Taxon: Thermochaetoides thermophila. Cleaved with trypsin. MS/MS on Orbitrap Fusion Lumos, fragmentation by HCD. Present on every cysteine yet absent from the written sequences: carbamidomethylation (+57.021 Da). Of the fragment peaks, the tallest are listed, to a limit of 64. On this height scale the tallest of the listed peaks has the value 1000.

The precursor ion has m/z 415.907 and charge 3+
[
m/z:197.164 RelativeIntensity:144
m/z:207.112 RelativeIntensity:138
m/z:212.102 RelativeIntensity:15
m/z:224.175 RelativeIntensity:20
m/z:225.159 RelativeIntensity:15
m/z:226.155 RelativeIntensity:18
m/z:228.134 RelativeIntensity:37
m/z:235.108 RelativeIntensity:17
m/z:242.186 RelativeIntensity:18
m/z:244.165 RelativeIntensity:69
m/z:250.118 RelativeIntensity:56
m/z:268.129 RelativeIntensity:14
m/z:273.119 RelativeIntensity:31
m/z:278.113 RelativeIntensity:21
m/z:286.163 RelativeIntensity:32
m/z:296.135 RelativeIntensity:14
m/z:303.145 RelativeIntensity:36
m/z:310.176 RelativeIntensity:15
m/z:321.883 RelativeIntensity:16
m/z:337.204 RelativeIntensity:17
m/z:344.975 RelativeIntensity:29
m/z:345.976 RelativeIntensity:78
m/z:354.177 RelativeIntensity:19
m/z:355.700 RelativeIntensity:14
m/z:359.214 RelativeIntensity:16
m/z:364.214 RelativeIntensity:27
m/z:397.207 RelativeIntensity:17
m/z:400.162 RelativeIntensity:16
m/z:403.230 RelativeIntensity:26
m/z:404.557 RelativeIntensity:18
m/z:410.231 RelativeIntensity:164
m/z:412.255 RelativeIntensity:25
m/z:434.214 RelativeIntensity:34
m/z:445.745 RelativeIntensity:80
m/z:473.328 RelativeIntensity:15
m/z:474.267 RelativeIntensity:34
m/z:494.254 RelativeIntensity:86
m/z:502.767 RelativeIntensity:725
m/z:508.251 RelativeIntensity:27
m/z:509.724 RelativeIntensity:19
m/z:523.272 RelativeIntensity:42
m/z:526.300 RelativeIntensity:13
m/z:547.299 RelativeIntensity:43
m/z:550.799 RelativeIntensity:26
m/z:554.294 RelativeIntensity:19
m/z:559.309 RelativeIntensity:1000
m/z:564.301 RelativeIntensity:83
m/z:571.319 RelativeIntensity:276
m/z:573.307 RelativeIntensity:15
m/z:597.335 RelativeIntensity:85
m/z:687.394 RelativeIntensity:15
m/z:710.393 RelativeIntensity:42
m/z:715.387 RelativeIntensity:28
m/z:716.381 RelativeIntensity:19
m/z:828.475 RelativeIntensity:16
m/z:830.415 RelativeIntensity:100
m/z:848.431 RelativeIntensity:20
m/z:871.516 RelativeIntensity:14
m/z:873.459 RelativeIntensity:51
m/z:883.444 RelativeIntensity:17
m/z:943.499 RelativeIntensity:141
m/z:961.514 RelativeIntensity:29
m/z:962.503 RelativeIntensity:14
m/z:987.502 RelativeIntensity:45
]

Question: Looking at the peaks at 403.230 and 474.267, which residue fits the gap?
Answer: The match is alanine (A): gap 71.037, residue mass 71.037.

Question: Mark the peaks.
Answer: 403.230: y3; 474.267: y4; 571.319: y5; 286.163: y5++; 364.214: y6++; 445.745: y7++; 502.767: y8++; 559.309: y9++; 242.186: b2; 273.119: y2-NH3; 554.294: y5-NH3; 710.393: y6-NH3; 355.700: y6-NH3++; 873.459: y7-NH3; 987.502: y8-NH3; 494.254: y8-NH3++; 550.799: y9-NH3++; 224.175: b2-H2O; 225.159: b2-NH3; 410.231: precursor-NH3+++; 228.134: internal IN; 250.118: internal NY-CO; 278.113: internal NY; 397.207: internal PALD; 434.214: internal NYR; 547.299: internal INYR

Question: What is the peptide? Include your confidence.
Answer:
  KINYRPALDR: 0.99

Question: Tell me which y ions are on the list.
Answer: y3, y4, y5, y6, y7, y8 and y9.

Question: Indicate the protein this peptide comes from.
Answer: Uncharacterized protein (CTHT_0064380, G0SEN5, Chaetomium thermophilum), residues 473 to 482.

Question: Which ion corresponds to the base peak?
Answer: The ion y9++ gives the peak at m/z 559.309; it corresponds to the last 9 residues (INYRPALDR), charge 2+.